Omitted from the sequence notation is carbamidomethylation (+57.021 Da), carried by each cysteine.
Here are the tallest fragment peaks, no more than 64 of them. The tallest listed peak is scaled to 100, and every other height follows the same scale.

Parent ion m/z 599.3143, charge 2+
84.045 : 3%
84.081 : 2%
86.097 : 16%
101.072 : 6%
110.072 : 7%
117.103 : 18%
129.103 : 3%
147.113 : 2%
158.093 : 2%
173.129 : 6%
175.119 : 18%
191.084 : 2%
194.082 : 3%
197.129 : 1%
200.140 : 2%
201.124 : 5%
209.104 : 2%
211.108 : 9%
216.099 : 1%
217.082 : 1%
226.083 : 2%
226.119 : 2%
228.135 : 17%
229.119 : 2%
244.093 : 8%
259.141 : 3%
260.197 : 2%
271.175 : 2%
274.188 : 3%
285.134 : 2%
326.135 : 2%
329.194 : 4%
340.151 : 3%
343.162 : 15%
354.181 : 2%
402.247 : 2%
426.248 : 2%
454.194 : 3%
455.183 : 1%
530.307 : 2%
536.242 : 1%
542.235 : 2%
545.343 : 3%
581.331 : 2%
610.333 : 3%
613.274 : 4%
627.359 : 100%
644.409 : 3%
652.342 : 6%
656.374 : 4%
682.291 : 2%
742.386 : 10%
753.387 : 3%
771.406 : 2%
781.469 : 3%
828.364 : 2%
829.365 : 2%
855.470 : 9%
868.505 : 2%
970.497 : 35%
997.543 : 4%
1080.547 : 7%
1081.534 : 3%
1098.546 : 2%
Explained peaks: {"y1+ +R": 175.119, "y2+ +V": 274.188, "y3+ +Q": 402.247, "y4+ +Q": 530.307, "y5+ +P": 627.359, "y6+ +D": 742.386, "y7+ +L": 855.470, "y8+ +D": 970.497, "b2+ +VQ": 228.135, "b3+ +D": 343.162, "y1-NH3+": 158.093, "y5-NH3+": 610.333, "y9-H2O+": 1080.547, "y9-NH3+": 1081.534, "b2-NH3+": 211.108, "b3-NH3+": 326.135, "a2+": 200.140, "int(DL-CO)": 201.124, "int(QD-CO)": 216.099, "int(PQ)": 226.119, "int(DL)": 229.119, "int(QD)": 244.093, "int(PQQ)": 354.181, "immonium Q-NH3": 84.045, "immonium L/I": 86.097, "immonium Q": 101.072}
Ranking:
* VQDLDPQQVR 99%
Formula: C50H84N16O18
Calculated mass: 1196.6149 Da
Bonds covered: 8 of 9
Species: Streptomyces rimosus
Neutral mass: 1196.614 Da

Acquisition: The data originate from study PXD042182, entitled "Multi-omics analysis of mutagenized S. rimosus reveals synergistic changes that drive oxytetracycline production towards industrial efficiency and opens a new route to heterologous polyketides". In terms of species, the sample is from Streptomyces rimosus subsp. rimosus. The sample: material: cells. Protein digestion was performed with trypsin. Data were collected on Q Exactive HF. The software merged each recognised isotope cluster into one peak at charge 1.